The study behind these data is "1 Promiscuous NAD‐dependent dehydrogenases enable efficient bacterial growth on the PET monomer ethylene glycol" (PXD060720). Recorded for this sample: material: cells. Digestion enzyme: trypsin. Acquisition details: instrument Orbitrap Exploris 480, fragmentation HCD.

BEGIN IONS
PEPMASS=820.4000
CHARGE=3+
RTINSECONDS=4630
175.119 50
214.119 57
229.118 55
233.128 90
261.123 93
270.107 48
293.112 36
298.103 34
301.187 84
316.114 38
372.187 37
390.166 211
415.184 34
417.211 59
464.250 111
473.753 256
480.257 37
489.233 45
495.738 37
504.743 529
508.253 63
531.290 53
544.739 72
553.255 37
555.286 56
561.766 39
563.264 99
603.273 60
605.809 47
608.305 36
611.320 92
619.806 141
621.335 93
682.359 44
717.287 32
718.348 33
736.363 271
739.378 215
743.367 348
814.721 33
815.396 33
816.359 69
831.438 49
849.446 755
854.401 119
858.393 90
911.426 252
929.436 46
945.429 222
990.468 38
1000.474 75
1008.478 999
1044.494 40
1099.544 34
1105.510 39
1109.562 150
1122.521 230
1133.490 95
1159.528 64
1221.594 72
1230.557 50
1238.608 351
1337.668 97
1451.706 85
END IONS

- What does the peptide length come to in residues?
  23 amino acid residues.

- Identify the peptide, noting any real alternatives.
  GAIEHLDLPYEVNPGDGAFYGPK
Chance of being right: 99%
Lower-ranked matches: none

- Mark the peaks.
  214.119 int. VN, 229.118 int. LD, 233.128 int. PY-CO, 261.123 int. PY, 270.107 int. PGD, 293.112 int. YE, 301.187 y3, 390.166 int. PYE, 464.250 y4, 473.753 b9++, 480.257 a5, 489.233 int. DLPY, 495.738 y10-H2O++, 504.743 y10++, 508.253 b5, 553.255 y11-NH3++, 555.286 b10++, 561.766 y11++, 603.273 int. PYEVN, 611.320 y5, 619.806 b11++, 621.335 b6, 682.359 y6, 718.348 b7-H2O, 736.363 b7, 739.378 y7, 814.721 precursor-NH3+++, 831.438 b8-H2O, 849.446 b8, 854.401 y8, 911.426 y9, 990.468 y10-H2O, 1008.478 y10, 1109.562 b10, 1122.521 y11, 1221.594 y12, 1238.608 b11, 1337.668 b12, 1451.706 b13

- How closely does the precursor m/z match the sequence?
  The calculated m/z is 820.4008, so the error is -0.9 ppm.

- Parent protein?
  Threonine--tRNA ligase (thrS, A1B0M2), residues 453 to 475.

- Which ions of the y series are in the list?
  y3, y4, y5, y6, y7, y8, y9, y10, y11 and y12.

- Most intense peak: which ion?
  m/z 1008.478 corresponds to y10, i.e. the last 10 residues (PGDGAFYGPK), charge 1+.